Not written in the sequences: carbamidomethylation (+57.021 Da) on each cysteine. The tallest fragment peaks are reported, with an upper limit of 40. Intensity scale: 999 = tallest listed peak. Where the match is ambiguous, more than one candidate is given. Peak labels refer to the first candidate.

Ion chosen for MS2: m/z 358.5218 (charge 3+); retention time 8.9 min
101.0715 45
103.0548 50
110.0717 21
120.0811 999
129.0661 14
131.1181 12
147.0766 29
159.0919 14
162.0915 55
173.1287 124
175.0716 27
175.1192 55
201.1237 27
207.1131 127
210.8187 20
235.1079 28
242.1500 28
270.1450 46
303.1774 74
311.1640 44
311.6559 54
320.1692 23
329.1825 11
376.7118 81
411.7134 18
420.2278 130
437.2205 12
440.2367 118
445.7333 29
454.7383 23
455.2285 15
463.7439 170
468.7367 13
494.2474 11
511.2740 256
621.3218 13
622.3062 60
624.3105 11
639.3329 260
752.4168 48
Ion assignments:
y1: 175.1192
y2: 303.1774
y3: 440.2367
y4: 511.2740
y5: 639.3329
y5 2+: 320.1692
y6: 752.4168
y6 2+: 376.7118
y7 2+: 420.2278
y8 2+: 463.7439
b2: 235.1079
y4-NH3: 494.2474
y5-NH3: 622.3062
y5-NH3 2+: 311.6559
y7-NH3 2+: 411.7134
y8-H2O 2+: 454.7383
y8-NH3 2+: 455.2285
a2: 207.1131
int(SS-CO): 147.0766
int(SL-CO): 173.1287
int(SS): 175.0716
int(SL): 201.1237
int(LQ): 242.1500
int(SLQ): 329.1825
Q immonium: 101.0715
H immonium: 110.0717
F immonium: 120.0811
Rank 1: FSSLQAHQR (99%)
PTMs: none
Chemical formula: C46H72N16O14
Monoisotopic mass: 1072.5414 Da
Precursor error: +2.0 ppm
Intensity explained: 90%
Backbone bonds with an ion: 8 of 8
Measured neutral mass: 1072.544 Da
Residues the ladder does not order: none

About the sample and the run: Material from Homo sapiens was analysed. The proteins were cleaved with trypsin. Peptide fragmentation: HCD.